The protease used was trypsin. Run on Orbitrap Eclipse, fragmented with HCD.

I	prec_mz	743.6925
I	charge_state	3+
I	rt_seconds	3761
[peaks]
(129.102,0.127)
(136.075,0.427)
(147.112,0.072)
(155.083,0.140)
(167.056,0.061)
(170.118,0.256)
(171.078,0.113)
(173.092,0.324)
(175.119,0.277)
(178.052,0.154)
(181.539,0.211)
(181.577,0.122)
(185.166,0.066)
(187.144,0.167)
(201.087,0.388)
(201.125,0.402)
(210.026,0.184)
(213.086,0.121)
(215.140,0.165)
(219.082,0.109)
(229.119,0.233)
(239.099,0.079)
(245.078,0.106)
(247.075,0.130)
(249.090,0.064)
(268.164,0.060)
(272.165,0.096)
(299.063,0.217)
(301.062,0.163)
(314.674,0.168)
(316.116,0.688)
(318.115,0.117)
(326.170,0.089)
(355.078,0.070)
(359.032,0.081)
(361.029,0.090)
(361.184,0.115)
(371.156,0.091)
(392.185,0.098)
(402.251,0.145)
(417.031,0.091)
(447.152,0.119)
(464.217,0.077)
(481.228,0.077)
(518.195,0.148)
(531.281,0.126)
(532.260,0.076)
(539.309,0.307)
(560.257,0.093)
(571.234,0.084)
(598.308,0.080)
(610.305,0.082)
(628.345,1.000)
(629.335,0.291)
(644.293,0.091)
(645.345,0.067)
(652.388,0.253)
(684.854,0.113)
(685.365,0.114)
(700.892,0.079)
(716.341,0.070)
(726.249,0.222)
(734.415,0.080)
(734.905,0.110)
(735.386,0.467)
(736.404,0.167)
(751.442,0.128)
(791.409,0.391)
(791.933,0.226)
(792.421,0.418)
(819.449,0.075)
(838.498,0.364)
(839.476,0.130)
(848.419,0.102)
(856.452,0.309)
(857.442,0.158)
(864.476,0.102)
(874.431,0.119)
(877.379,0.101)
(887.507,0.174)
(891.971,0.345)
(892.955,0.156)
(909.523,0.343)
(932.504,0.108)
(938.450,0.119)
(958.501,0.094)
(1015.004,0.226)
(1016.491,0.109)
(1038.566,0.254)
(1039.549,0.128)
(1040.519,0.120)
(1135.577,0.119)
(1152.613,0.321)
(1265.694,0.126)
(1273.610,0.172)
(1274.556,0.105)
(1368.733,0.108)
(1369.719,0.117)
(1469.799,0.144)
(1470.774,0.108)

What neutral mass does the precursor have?
Using (m/z − 1.00728) × 3, the mass is 2228.056 Da.

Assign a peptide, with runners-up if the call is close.
AEDMAELTCLNEASVLHNLR
Assignment confidence: 99%
Close rivals: nothing close

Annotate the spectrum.
173.092: a2; 175.119: y1; 201.087: b2; 316.116: b3; 318.115: int(DMA); 402.251: y3; 447.152: b4; 518.195: b5; 539.309: y4; 652.388: y5; 684.854: y12^2; 735.386: y13^2; 791.933: y14^2; 838.498: y7; 856.452: y15^2; 891.971: y16^2; 909.523: y8; 1015.004: y18^2; 1038.566: y9; 1135.577: y10-NH3; 1152.613: y10; 1265.694: y11; 1368.733: y12

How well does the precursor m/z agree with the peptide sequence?
The calculated value is m/z 743.6928, and the resulting error is -0.4 ppm.

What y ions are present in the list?
y1, y3, y4, y5, y7, y8, y9, y10, y11, y12, y13, y14, y15, y16 and y18.

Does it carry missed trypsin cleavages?
No site was missed.

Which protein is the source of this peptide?
Myosin-14 (MYH14, Q7Z406), residues 107 to 126.